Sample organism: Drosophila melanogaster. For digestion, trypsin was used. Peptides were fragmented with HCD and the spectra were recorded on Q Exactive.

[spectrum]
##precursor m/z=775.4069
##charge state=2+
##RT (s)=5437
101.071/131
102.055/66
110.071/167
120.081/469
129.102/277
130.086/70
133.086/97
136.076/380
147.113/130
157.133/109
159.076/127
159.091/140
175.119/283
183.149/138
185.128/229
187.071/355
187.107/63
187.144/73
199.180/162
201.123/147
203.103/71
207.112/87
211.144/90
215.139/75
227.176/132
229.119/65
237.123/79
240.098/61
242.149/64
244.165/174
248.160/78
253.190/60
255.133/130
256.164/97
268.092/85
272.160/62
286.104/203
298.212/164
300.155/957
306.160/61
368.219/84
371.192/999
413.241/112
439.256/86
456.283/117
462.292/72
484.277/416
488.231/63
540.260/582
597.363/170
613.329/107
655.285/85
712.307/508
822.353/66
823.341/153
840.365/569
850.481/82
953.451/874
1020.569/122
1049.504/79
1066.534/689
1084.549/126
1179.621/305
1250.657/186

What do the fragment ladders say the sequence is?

A neutral mass of 1548.799 Da follows from the precursor at m/z 775.4069 with charge 2+.

Start at 19.018 (water plus a proton) and follow the y series from the C-terminus:
y1 175.119: +156.101 = R
y2 306.160: +131.041 = M
y4 540.260: +234.100 = possibly A + Y, or F + S, or H + P
y5 655.285: +115.025 = D
y6 712.307: +57.022 = G
y7 840.365: +128.058 = Q
y8 953.451: +113.086 = L/I
y9 1066.534: +113.083 = L/I
y10 1179.621: +113.087 = L/I
y11 1250.657: +71.036 = A
Subtracting the last y ion from MH+: 299.15 = possibly L/I + W

From the N-terminus, the b series, with one proton (1.007) as its origin:
b 187.071: +186.064 = possibly W, or A + D, or E + G
b 300.155: +113.084 = L/I
b 371.192: +71.037 = A
b 484.277: +113.085 = L/I
b 597.363: +113.086 = L/I

From these steps alone: [186.064 Da]LALLLQGD[234.100 Da]MR. Each L may be isoleucine.

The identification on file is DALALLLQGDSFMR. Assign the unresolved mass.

186.064 = DA (calculated 186.064)
234.100 = SF (calculated 234.100)
Whole peptide: calculated 1548.797 Da, measured 1548.799.

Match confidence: very strong, 99%
Peak identities:
mz,ion
175.119,y1
306.160,y2
540.260,y4
655.285,y5
712.307,y6
840.365,y7
953.451,y8
1066.534,y9
1179.621,y10
1250.657,y11
187.071,b2
300.155,b3
371.192,b4
484.277,b5
597.363,b6
822.353,y7-H2O
823.341,y7-NH3
1049.504,y9-NH3
159.076,a2
272.160,a3
456.283,a5
157.133,internal-AL-CO
185.128,internal-AL
199.180,internal-LL-CO
227.176,internal-LL
242.149,internal-LQ
256.164,internal-ALA
298.212,internal-LAL
101.071,immonium Q
120.081,immonium F